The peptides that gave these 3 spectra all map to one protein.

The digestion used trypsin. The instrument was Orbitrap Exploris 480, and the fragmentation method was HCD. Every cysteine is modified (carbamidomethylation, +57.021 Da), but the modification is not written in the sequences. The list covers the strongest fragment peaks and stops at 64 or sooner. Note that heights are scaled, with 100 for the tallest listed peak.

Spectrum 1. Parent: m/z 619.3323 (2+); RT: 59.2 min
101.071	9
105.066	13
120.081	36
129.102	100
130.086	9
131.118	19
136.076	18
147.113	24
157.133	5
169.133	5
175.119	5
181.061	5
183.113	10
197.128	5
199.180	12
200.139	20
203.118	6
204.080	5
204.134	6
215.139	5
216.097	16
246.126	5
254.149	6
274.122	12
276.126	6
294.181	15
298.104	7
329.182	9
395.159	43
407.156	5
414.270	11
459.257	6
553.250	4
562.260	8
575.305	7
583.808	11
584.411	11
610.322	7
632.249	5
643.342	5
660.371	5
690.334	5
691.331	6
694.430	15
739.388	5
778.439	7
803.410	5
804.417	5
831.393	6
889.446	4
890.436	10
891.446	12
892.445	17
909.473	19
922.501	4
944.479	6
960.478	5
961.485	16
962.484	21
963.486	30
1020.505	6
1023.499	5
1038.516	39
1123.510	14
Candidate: AKEMEELIFK [strong]
Annotated peaks:
101.071	9	unknown
105.066	13	unknown
120.081	36	imm F
129.102	100	y(1)-18
130.086	9	y(1)-17
131.118	19	unknown
136.076	18	unknown
147.113	24	y(1)
157.133	5	unknown
169.133	5	unknown
175.119	5	unknown
181.061	5	unknown
183.113	10	b(2)-17
197.128	5	unknown
199.180	12	unknown
200.139	20	b(2)
203.118	6	unknown
204.080	5	unknown
204.134	6	unknown
215.139	5	unknown
216.097	16	unknown
246.126	5	unknown
254.149	6	unknown
274.122	12	unknown
276.126	6	unknown
294.181	15	y(2)
298.104	7	unknown
329.182	9	b(3)
395.159	43	unknown
407.156	5	unknown
414.270	11	unknown
459.257	6	unknown
553.250	4	unknown
562.260	8	unknown
575.305	7	unknown
583.808	11	y(9)(2+)
584.411	11	unknown
610.322	7	precursor-18(2+)
632.249	5	unknown
643.342	5	unknown
660.371	5	unknown
690.334	5	unknown
691.331	6	unknown
694.430	15	unknown
739.388	5	unknown
778.439	7	y(6)
803.410	5	unknown
804.417	5	unknown
831.393	6	b(7)
889.446	4	unknown
890.436	10	unknown
891.446	12	unknown
892.445	17	y(7)-17
909.473	19	y(7)
922.501	4	unknown
944.479	6	b(8)
960.478	5	unknown
961.485	16	unknown
962.484	21	unknown
963.486	30	unknown
1020.505	6	y(8)-18
1023.499	5	unknown
1038.516	39	y(8)
1123.510	14	unknown

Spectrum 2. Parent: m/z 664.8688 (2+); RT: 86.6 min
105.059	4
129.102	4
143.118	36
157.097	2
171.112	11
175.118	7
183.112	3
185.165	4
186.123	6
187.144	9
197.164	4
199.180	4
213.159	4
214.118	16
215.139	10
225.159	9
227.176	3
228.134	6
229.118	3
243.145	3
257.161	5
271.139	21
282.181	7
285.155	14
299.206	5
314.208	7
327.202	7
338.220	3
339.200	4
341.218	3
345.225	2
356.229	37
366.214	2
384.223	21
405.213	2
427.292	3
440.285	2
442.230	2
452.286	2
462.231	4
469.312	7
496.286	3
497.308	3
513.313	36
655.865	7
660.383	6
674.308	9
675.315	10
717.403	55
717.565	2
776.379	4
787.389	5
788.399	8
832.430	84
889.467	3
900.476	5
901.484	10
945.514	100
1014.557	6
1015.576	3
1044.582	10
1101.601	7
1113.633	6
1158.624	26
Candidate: GIGGVIDGFPAGIR [very strong]
Annotated peaks:
105.059	4	unknown
129.102	4	int. GV-28
143.118	36	a(2)
157.097	2	int. GV
171.112	11	b(2)
175.118	7	y(1)
183.112	3	unknown
185.165	4	int. VI-28
186.123	6	unknown
187.144	9	unknown
197.164	4	unknown
199.180	4	unknown
213.159	4	int. VI
214.118	16	int. GGV
215.139	10	unknown
225.159	9	unknown
227.176	3	unknown
228.134	6	b(3)
229.118	3	int. ID
243.145	3	unknown
257.161	5	a(4)
271.139	21	unknown
282.181	7	unknown
285.155	14	b(4)
299.206	5	unknown
314.208	7	unknown
327.202	7	int. IGGV
338.220	3	unknown
339.200	4	int. PAGI
341.218	3	unknown
345.225	2	y(3)
356.229	37	a(5)
366.214	2	b(5)-18
384.223	21	b(5)
405.213	2	unknown
427.292	3	unknown
440.285	2	unknown
442.230	2	unknown
452.286	2	unknown
462.231	4	unknown
469.312	7	a(6)
496.286	3	y(5)-17
497.308	3	b(6)
513.313	36	y(5)
655.865	7	precursor-18(2+)
660.383	6	y(6)
674.308	9	unknown
675.315	10	unknown
717.403	55	y(7)
717.565	2	unknown
776.379	4	unknown
787.389	5	unknown
788.399	8	unknown
832.430	84	y(8)
889.467	3	unknown
900.476	5	unknown
901.484	10	unknown
945.514	100	y(9)
1014.557	6	unknown
1015.576	3	unknown
1044.582	10	y(10)
1101.601	7	y(11)
1113.633	6	unknown
1158.624	26	y(12)
Further peaks fit a co-eluting peptide: TIVILLPDTGER (2+, m/z 663.88): b(2) 215.139, b(3) 314.208, b(4) 427.292, y(4) 462.231, y(6) 674.308, y(7) 787.389, y(8) 900.476

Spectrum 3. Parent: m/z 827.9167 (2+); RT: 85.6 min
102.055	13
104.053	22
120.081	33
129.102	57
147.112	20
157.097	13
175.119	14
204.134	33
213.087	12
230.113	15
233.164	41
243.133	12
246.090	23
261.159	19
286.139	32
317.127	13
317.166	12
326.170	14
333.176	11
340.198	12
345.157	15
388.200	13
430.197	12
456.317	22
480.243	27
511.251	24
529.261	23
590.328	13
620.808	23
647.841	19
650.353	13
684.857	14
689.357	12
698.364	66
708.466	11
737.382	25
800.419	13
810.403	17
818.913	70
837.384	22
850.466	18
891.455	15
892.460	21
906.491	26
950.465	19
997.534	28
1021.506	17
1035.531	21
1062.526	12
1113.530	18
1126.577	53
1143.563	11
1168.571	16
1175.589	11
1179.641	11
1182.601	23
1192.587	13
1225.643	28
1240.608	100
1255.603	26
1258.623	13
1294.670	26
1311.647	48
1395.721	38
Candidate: EGDKVEFLSGIFEGK [very strong]
Annotated peaks:
102.055	13	a(1)
104.053	22	unknown
120.081	33	imm F
129.102	57	y(1)-18
147.112	20	y(1)
157.097	13	unknown
175.119	14	unknown
204.134	33	y(2)
213.087	12	unknown
230.113	15	unknown
233.164	41	unknown
243.133	12	unknown
246.090	23	unknown
261.159	19	unknown
286.139	32	unknown
317.127	13	unknown
317.166	12	unknown
326.170	14	unknown
333.176	11	y(3)
340.198	12	unknown
345.157	15	unknown
388.200	13	unknown
430.197	12	b(4)
456.317	22	unknown
480.243	27	y(4)
511.251	24	b(5)-18
529.261	23	b(5)
590.328	13	unknown
620.808	23	unknown
647.841	19	unknown
650.353	13	y(6)
684.857	14	unknown
689.357	12	unknown
698.364	66	unknown
708.466	11	unknown
737.382	25	y(7)
800.419	13	unknown
810.403	17	unknown
818.913	70	precursor-18(2+)
837.384	22	unknown
850.466	18	y(8)
891.455	15	unknown
892.460	21	unknown
906.491	26	unknown
950.465	19	unknown
997.534	28	y(9)
1021.506	17	unknown
1035.531	21	unknown
1062.526	12	unknown
1113.530	18	unknown
1126.577	53	y(10)
1143.563	11	unknown
1168.571	16	unknown
1175.589	11	b(11)
1179.641	11	unknown
1182.601	23	unknown
1192.587	13	unknown
1225.643	28	y(11)
1240.608	100	unknown
1255.603	26	unknown
1258.623	13	unknown
1294.670	26	unknown
1311.647	48	unknown
1395.721	38	unknown

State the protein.
Chorismate synthase (aroC, A0A6N2RBV6, Bacteroides intestinalis).

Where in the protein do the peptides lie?
GIGGVIDGFPAGIR (21-34), EGDKVEFLSGIFEGK (60-74), AKEMEELIFK (188-197).

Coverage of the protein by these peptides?
Of 358 residues, they cover 39 (11%).